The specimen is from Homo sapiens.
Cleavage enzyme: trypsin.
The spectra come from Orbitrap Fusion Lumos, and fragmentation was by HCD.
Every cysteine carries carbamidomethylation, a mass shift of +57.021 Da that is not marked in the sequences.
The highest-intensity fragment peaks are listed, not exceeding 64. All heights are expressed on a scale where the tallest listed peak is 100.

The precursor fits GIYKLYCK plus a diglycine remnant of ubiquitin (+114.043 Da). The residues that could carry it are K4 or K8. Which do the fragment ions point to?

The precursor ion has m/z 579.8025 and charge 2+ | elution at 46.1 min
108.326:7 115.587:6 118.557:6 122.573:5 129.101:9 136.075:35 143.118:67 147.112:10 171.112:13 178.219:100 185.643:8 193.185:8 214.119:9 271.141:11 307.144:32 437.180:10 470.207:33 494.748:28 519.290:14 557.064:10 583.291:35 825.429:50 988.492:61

Checked against y2 at 307.144, y3 at 470.207 and y4 at 583.291: K4 fits, no fit for K8. The site is K4, and the peptide is written GIYK[+114.0429]LYCK.

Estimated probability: 99%
Peak assignments: y1-H2O at 129.101 | Y immonium at 136.075 | a2 at 143.118 | y1 at 147.112 | b2 at 171.112 | y2 at 307.144 | y3 at 470.207 | y6 2+ at 494.748 | int(IYK[+114.0429]) at 519.290 | y4 at 583.291 | y5 at 825.429 | y6 at 988.492